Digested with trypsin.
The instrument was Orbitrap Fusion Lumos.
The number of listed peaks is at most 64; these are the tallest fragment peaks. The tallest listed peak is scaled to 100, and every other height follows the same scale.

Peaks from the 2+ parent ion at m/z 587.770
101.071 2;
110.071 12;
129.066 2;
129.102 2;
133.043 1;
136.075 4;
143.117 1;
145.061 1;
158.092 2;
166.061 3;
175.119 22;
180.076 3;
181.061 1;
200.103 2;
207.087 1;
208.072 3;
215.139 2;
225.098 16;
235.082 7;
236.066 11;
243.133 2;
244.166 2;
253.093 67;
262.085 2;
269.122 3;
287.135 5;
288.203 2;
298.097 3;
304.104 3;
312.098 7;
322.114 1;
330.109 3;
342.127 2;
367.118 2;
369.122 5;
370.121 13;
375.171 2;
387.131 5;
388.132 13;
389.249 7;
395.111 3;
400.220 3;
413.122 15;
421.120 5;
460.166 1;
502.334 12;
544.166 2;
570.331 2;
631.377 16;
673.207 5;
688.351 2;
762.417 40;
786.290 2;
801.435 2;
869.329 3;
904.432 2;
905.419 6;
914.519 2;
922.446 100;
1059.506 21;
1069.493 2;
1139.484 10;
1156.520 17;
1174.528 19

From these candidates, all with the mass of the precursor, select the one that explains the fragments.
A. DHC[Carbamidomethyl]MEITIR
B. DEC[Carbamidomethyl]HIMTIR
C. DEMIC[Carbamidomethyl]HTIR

DHC[Carbamidomethyl]MEITIR, listed as A. Matches (b and y ions) = 13 for A, 5 for B and 6 for C.

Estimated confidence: 99%
Ions assigned:
ion	m/z
y7	922.446
b2	253.093
y6	762.417
y1	175.119
y8	1059.506
parent	1174.528
a2	225.098
y5	631.377
b3	413.122
Imm-H	110.071
y4	502.334
b2-H2O	235.082
y3	389.249
y7-NH3	905.419
internal-C[Carbamidomethyl]ME	421.120
b5	673.207
b3-H2O	395.111
internal-HC[Carbamidomethyl]	298.097
b7-H2O	869.329
internal-IT	215.139
internal-EI	243.133
y1-NH3	158.092
y7-H2O	904.432
y2	288.203
b4	544.166
b6	786.290
Imm-C(cam)	133.043